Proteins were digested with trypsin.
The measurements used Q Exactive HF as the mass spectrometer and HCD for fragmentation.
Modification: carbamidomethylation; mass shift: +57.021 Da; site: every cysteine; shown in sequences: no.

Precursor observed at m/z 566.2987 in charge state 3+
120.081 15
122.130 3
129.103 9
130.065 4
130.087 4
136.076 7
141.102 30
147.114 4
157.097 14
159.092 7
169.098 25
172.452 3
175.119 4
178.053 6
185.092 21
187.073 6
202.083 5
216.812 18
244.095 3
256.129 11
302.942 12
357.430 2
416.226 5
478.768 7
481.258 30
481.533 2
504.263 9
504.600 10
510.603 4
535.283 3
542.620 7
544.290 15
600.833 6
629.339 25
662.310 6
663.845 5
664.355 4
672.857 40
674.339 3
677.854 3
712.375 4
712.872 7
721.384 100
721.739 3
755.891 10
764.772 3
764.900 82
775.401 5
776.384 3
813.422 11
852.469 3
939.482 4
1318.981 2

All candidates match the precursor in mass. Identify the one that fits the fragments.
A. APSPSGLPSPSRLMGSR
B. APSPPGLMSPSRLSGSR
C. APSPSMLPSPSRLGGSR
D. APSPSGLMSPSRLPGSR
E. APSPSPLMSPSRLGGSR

Answer: D
The b and y ions that match come to 10 for A, 7 for B, 8 for C, 12 for D and 8 for E.

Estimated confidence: almost certain
Fragment assignments: y1 (175.119), y4 (416.226), y9 2+ (478.768), y10 2+ (544.290), y11 2+ (600.833), y12 2+ (629.339), y13 2+ (672.857), y14 2+ (721.384), y14 3+ (481.258), y15 2+ (764.900), y16 2+ (813.422), y16 3+ (542.620), b2 (169.098), b3 (256.129), y8-NH3 (852.469), y10-H2O 2+ (535.283), y14-H2O 2+ (712.375), y14-NH3 2+ (712.872), y15-H2O 2+ (755.891), a2 (141.102), internal PS-CO (157.097), internal PS (185.092)